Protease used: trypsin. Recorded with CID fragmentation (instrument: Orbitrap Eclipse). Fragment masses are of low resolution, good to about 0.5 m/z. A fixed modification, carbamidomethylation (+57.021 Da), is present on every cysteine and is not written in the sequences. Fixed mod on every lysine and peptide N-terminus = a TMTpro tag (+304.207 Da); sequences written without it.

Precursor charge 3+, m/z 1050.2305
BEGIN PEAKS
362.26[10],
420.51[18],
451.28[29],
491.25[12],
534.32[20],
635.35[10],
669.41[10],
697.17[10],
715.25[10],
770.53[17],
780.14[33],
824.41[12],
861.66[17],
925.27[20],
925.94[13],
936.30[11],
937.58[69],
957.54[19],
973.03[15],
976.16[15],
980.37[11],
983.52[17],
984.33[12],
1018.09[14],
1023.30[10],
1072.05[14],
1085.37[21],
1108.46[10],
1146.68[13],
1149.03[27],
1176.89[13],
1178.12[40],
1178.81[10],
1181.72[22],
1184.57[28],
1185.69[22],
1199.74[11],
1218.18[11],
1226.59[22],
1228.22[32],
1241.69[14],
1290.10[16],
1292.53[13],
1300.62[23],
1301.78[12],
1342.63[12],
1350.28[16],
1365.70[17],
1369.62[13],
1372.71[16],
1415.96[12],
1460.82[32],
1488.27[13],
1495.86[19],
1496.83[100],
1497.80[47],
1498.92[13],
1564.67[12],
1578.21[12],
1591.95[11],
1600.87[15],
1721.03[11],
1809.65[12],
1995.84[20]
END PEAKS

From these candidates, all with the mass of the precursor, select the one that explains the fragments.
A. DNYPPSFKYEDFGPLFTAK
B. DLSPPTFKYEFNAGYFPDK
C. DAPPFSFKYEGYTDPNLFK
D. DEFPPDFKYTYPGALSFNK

Selected: A, DNYPPSFKYEDFGPLFTAK.

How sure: very high
Peak identities: y1 (451.28) | b2 (534.32) | a3 (669.41) | y10²⁺ (715.25) | y4 (770.53) | b10²⁺ (925.94) | b13²⁺ (1085.37) | b7-NH3 (1108.46) | y15²⁺ (1178.12) | y8 (1184.57) | y8+i (1185.69) | y16²⁺ (1226.59) | y18²⁺ (1365.70) | y11 (1591.95) | b9 (1721.03)